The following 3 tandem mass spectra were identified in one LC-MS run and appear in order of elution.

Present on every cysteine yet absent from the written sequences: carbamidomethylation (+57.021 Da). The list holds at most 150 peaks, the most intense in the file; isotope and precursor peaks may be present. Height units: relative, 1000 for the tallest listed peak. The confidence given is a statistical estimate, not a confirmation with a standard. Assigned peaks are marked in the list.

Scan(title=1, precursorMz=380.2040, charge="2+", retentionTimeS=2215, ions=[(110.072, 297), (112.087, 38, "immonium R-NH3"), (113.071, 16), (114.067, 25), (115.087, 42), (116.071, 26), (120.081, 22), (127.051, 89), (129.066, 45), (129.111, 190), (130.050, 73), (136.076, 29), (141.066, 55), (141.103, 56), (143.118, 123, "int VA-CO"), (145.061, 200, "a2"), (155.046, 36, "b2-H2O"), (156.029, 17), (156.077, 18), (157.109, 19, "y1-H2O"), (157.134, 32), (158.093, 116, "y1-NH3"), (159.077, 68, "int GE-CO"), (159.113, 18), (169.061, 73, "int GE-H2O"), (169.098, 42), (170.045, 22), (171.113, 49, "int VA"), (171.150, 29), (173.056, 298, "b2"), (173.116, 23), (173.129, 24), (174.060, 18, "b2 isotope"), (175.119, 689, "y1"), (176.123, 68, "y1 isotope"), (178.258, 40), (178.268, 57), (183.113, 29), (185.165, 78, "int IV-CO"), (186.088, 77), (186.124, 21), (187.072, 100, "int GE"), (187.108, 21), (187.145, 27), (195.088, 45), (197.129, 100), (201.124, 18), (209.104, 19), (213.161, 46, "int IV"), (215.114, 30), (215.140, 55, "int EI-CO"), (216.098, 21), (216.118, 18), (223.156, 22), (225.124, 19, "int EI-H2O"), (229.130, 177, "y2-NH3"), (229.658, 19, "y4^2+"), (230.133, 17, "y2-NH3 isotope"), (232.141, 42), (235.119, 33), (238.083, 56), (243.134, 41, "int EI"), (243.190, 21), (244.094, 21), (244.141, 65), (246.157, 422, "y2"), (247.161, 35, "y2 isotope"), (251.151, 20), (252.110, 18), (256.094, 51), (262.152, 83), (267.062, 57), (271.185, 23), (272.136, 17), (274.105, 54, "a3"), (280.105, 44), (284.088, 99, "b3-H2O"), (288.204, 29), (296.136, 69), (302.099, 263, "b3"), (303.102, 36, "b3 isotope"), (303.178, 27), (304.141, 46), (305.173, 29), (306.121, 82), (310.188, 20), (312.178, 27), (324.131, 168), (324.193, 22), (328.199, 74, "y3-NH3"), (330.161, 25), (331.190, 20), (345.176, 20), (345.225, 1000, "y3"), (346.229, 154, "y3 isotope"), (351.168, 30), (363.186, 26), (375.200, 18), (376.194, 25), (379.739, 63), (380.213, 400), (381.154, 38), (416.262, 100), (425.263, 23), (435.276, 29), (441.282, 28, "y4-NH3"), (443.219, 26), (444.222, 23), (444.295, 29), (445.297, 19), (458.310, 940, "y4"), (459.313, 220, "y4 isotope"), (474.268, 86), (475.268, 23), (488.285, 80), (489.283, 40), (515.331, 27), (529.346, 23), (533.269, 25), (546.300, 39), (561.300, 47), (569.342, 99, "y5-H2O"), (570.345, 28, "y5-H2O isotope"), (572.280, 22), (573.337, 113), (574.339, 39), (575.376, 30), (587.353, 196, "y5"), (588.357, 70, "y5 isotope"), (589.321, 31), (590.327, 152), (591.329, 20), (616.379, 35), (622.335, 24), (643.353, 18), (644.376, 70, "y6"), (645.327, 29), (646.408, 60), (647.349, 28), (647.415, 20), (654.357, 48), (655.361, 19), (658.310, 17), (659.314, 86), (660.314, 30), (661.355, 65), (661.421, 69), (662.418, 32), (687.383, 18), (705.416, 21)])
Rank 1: DGEIVAR, 99%
Precursor error: +1.6 ppm
Share of listed intensity explained: 54%
Protein: Glutathione peroxidase (btuE, Q2K9T7)
Neutral mass: 758.393 Da

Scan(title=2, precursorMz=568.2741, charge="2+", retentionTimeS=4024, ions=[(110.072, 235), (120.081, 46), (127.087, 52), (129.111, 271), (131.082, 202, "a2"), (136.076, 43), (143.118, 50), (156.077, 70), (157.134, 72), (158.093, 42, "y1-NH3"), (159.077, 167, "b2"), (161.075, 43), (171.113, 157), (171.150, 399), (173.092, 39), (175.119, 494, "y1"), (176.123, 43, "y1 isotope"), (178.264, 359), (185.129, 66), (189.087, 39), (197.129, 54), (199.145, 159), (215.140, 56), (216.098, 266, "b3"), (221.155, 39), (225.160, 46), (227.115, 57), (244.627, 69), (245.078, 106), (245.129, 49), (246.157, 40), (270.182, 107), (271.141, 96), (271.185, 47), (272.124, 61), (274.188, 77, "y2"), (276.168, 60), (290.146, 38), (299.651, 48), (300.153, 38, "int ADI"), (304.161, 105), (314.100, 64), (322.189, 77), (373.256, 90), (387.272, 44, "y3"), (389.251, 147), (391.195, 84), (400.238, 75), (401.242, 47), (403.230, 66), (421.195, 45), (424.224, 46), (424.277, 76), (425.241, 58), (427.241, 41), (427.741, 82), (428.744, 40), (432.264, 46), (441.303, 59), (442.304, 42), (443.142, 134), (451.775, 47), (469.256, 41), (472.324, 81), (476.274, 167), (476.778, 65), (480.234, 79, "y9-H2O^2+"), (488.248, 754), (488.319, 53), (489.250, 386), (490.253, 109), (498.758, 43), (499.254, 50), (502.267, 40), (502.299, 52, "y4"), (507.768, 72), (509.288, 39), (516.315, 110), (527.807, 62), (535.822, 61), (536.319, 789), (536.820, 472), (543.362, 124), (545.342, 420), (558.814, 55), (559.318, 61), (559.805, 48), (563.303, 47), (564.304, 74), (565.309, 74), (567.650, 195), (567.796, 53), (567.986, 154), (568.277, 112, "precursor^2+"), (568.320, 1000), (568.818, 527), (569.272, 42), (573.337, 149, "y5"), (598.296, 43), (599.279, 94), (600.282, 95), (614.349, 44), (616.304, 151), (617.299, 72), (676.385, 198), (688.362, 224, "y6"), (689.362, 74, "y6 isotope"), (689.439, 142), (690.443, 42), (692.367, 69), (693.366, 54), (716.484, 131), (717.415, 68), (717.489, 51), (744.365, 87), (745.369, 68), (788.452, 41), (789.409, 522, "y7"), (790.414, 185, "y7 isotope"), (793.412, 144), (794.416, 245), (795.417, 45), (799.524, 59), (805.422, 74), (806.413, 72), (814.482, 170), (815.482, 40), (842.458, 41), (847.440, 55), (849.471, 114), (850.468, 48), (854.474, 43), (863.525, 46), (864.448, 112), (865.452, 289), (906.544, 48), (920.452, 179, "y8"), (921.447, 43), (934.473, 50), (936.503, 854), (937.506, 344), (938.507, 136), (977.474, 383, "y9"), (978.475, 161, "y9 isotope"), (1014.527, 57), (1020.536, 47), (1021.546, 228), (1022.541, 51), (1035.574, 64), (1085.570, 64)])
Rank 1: SAGMTDADIVR, 99%
Precursor error: -0.2 ppm
Share of listed intensity explained: 18%
Protein: Hypothetical conserved protein (RHE_PE00224, Q2K0L4)
Neutral mass: 1134.534 Da

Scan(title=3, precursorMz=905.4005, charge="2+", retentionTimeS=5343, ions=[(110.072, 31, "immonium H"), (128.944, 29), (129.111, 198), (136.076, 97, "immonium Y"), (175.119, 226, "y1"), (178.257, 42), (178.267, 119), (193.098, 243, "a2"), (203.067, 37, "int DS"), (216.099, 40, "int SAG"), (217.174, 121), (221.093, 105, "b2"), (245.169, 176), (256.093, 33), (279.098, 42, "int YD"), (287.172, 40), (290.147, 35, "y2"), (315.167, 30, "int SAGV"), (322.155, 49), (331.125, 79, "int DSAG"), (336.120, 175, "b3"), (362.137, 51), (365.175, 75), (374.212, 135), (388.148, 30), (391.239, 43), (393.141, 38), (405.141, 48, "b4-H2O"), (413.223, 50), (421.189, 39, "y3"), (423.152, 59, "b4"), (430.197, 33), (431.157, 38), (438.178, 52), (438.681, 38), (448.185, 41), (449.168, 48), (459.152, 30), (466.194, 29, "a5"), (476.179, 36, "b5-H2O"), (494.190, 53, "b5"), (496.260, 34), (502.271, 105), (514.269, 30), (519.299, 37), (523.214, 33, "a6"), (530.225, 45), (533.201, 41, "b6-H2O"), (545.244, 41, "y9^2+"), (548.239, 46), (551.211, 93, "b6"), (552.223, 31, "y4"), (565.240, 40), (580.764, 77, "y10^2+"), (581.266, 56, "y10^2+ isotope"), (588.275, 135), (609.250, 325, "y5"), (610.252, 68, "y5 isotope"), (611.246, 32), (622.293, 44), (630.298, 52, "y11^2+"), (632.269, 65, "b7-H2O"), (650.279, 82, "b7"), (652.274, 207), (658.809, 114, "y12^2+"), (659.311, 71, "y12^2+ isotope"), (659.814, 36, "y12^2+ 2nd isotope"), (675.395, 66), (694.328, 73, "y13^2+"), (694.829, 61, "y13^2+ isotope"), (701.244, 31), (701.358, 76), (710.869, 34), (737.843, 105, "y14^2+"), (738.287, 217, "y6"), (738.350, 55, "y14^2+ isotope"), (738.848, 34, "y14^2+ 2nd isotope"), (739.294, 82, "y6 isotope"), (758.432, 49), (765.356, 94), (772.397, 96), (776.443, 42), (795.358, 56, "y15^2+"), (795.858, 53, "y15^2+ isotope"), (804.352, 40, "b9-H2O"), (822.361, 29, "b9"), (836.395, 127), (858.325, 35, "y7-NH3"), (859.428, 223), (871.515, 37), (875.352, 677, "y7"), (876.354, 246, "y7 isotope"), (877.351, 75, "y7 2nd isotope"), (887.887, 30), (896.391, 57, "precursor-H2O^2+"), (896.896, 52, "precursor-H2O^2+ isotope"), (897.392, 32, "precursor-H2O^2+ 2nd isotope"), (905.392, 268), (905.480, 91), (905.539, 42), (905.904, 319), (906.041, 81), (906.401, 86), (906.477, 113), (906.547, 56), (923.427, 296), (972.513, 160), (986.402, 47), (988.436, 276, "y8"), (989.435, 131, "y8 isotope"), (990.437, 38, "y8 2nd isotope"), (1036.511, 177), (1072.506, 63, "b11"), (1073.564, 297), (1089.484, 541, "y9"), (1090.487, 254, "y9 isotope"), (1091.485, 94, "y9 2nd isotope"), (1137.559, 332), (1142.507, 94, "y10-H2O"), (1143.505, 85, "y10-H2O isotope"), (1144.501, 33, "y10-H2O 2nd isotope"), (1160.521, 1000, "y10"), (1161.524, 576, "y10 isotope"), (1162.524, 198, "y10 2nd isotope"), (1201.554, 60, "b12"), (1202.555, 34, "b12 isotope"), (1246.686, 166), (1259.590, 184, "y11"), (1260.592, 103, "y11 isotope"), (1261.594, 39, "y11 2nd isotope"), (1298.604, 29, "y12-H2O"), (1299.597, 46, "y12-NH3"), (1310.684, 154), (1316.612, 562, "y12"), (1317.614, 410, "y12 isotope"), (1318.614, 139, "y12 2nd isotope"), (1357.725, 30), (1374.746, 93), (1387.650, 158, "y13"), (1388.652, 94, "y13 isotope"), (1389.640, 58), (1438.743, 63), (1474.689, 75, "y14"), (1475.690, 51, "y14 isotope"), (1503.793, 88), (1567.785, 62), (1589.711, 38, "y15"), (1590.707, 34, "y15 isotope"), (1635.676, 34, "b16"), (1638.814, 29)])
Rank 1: GYDSAGVATIHEGMMDR, 99%
Precursor error: +2.4 ppm
Share of listed intensity explained: 62%
Protein: Glutamine--fructose-6-phosphate aminotransferase [isomerizing] (glmS1, Q2K8G1)
Neutral mass: 1808.786 Da

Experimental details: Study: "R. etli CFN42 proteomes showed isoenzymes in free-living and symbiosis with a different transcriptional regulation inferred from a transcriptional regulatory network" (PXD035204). The sample derives from Rhizobium etli CFN 42. Sample conditions: strain: CFN42; material: free-living cells; setting: free-living culture; time: 6 h growth; medium: minimal medium with ammonium chloride and succinate. Proteins were digested with trypsin. Mass spectrometer LTQ, fragmentation HCD.